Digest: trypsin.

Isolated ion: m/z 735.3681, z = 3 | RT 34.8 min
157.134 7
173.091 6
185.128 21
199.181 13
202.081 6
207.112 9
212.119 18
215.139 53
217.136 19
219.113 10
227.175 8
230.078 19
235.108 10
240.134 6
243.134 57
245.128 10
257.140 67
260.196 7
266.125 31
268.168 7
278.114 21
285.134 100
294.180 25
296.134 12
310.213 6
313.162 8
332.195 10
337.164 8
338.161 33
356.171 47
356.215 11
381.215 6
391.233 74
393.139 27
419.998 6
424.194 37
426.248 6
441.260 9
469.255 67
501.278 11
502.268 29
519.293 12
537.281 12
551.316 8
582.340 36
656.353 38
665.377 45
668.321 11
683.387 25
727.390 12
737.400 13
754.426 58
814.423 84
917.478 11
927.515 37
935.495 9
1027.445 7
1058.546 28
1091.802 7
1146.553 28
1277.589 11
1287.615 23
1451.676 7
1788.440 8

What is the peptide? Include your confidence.
HFAIITAYNDMLSAHQPFK (99%)

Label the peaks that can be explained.
mz,ion
157.134,AI-CO internal
173.091,TA internal
185.128,AI internal
199.181,II-CO internal
202.081,ND-CO internal
207.112,AY-CO internal
215.139,IT internal
217.136,PF-CO internal
219.113,FA internal
227.175,II internal
230.078,ND internal
235.108,AY internal
245.128,PF internal
257.140,a2+
266.125,HQ internal
278.114,YN internal
285.134,b2+
294.180,y2+
296.134,SAH internal
332.195,FAI internal
337.164,AHQ internal
338.161,b3-H2O+
356.171,b3+
391.233,y3+
393.139,YND internal
424.194,SAHQ internal
441.260,a4+
469.255,b4+
501.278,y4-H2O+
502.268,y4-NH3+
519.293,y4+
582.340,b5+
656.353,y5+
665.377,b6-H2O+
683.387,b6+
727.390,y6+
754.426,b7+
814.423,y7+
917.478,b8+
927.515,y8+
1058.546,y9+
1146.553,b10+
1277.589,b11+
1287.615,y11+

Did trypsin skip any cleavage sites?
Zero missed sites.

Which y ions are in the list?
y2, y3, y4, y5, y6, y7, y8, y9 and y11.

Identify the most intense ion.
Peak m/z 285.134 -> b2+: the first 2 residues (HF), charge 1+.

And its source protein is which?
Phosphogluconate dehydratase (edd, P56111, Helicobacter pylori), residues 67 to 85.